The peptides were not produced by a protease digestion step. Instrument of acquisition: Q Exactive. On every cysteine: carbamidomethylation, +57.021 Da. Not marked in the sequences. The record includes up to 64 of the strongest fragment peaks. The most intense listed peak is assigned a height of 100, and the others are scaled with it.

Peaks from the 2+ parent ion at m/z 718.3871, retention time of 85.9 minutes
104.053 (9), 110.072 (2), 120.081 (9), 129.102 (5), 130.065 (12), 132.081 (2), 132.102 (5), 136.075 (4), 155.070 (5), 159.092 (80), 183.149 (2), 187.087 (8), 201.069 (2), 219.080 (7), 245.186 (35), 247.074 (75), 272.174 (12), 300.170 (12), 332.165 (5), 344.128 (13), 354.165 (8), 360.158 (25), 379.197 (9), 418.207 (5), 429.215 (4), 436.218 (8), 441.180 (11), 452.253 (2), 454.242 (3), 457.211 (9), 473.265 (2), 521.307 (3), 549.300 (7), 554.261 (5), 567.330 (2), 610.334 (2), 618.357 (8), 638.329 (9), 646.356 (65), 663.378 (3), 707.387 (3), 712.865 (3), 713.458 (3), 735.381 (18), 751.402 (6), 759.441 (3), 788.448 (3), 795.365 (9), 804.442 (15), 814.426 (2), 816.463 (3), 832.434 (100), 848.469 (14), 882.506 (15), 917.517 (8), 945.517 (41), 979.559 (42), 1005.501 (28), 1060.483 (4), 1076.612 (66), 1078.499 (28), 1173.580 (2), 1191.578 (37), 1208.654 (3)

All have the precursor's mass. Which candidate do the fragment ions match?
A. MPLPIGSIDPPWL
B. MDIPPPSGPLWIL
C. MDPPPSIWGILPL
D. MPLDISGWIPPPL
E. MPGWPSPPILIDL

The peptide is MDIPPPSGPLWIL (B). Matched b and y ions by option: 1 for A, 12 for B, 4 for C, 3 for D and 1 for E.

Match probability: 99%
Matched peaks: W immonium = 159.09 | b2+ = 247.07 | y10+ = 1076.61 | y9+ = 979.56 | b11+ = 1191.58 | y2+ = 245.19 | b10+ = 1005.50 | b3+ = 360.16 | y8+ = 882.51 | LW-CO internal = 272.17 | LW internal = 300.17 | b4+ = 457.21 | M immonium = 104.05 | PSGPLW internal = 638.33 | PPPS internal = 379.20 | b8+ = 795.37 | PPPSG internal = 436.22 | a2+ = 219.08 | PPSGPL internal = 549.30 | b5+ = 554.26 | a3+ = 332.17 | y1+ = 132.10 | a4+ = 429.22 | GPLW internal = 454.24 | PSGPL internal = 452.25 | b11-H2O+ = 1173.58